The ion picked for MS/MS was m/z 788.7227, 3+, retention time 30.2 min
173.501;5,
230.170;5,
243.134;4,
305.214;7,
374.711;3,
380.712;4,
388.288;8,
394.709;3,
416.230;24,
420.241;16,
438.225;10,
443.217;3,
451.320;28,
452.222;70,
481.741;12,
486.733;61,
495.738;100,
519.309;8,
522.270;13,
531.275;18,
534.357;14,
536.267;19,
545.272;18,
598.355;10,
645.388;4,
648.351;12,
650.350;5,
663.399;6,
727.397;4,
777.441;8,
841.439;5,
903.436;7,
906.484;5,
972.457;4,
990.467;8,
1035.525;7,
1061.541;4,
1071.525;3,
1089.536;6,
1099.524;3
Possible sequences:
* [TMTpro]-DVEM[Oxidation]GNSVIEENEM[Oxidation]K[TMTpro] | very high, 99%
Modified residues: a TMTpro tag on the N-terminus, oxidation on M4, oxidation on M14 and a TMTpro tag on K15 | Formula: C85[13C]14H164N20[15N]4O37S2 | Calculated mass: 2363.1482 Da | Error: -0.8 ppm | Matched intensity: 24% | Backbone bonds with an ion: 8 of 14 | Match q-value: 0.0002 | Protein's organism: Rattus norvegicus
Peak identities:
173.501;5 n/a,
230.170;5 n/a,
243.134;4 n/a,
305.214;7 cleaved tag,
374.711;3 n/a,
380.712;4 n/a,
388.288;8 n/a,
394.709;3 n/a,
416.230;24 n/a,
420.241;16 b1,
438.225;10 n/a,
443.217;3 n/a,
451.320;28 y1,
452.222;70 n/a,
481.741;12 n/a,
486.733;61 n/a,
495.738;100 n/a,
519.309;8 b2,
522.270;13 n/a,
531.275;18 n/a,
534.357;14 y2-64,
536.267;19 n/a,
545.272;18 n/a,
598.355;10 y2,
645.388;4 n/a,
648.351;12 b3,
650.350;5 n/a,
663.399;6 y3-64,
727.397;4 y3,
777.441;8 y4-64,
841.439;5 y4,
903.436;7 n/a,
906.484;5 y5-64,
972.457;4 n/a,
990.467;8 n/a,
1035.525;7 y6-64,
1061.541;4 n/a,
1071.525;3 n/a,
1089.536;6 n/a,
1099.524;3 y6

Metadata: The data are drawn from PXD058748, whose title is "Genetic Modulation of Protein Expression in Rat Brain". Species: Rattus norvegicus. Experimental condition: material: whole brain. enzyme=trypsin. MS2 spectra: HCD, acquired on Orbitrap Fusion.